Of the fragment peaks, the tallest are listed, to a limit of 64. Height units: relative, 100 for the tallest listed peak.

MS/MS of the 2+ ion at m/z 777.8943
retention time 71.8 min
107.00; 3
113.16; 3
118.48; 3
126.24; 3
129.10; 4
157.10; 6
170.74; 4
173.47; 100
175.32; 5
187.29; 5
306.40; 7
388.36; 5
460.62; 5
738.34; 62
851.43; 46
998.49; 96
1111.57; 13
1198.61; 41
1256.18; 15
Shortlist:
  GVAESLFLPRTDYS - 0.90
Molecular formula: C70H107N17O23 | Matched intensity: 63% | Bond coverage: 6 of 13 | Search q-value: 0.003 | Source protein: HLA class II histocompatibility antigen, DP alpha 1 chain (HLA-DPA1, P20036) | Location: 162-175 | Precursor neutral mass: 1553.774 Da | Order not shown by the fragments: G1-V2, A3-E4, P9-S14
Annotation: {"129.10": "a2", "157.10": "b2", "738.34": "y6", "851.43": "y7", "998.49": "y8", "1111.57": "y9", "1198.61": "y10"}

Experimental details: Sample: Homo sapiens. Recorded for this sample: material: B lymphoblastoid cells (EBV-transformed), HLA-DQ8 immunopurified peptides; extract: anti-HLA-DQ immunoaffinity, acid elution. The workflow contained no protease digestion step. The spectra were recorded on Orbitrap Fusion.